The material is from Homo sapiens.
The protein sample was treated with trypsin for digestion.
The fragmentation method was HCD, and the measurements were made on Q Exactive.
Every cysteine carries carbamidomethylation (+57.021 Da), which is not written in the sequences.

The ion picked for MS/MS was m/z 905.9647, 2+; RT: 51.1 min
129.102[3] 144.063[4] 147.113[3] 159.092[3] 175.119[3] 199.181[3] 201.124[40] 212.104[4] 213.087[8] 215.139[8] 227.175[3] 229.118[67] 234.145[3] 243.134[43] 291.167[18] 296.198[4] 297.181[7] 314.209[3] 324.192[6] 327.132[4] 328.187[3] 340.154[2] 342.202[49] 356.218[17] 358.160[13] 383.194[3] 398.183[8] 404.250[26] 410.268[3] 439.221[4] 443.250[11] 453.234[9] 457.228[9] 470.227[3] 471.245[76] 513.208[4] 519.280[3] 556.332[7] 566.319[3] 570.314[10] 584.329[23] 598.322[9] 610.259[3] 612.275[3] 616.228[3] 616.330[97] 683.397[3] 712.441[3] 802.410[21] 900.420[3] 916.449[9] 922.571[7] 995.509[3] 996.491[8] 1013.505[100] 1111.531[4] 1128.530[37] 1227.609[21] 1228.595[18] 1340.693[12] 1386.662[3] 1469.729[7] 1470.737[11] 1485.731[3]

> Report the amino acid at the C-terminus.
Lysine (K).

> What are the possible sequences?
DLIELVDPNWPDLGSK [99%]

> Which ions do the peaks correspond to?
y1-H2O 129.10; y1 147.11; imm W 159.09; LI-CO internal 199.18; a2 201.12; PN internal 212.10; DP internal 213.09; IE-CO internal 215.14; LI internal 227.18; b2 229.12; y2 234.15; IE internal 243.13; y3 291.17; a3 314.21; b3-H2O 324.19; DPN internal 327.13; LVD internal 328.19; b3 342.20; LIE internal 356.22; PDLG internal 383.19; PNW internal 398.18; y4 404.25; a4 443.25; b4-H2O 453.23; ELVD internal 457.23; PDLGS internal 470.23; b4 471.25; DPNW internal 513.21; y5 519.28; a5 556.33; b5-H2O 566.32; b5 584.33; y6-H2O 598.32; PNWPD internal 610.26; y6 616.33; b6 683.40; y7 802.41; y8 916.45; y9 1013.51; y10 1128.53; y11 1227.61; y12 1340.69; y13 1469.73; y13 iso1 1470.74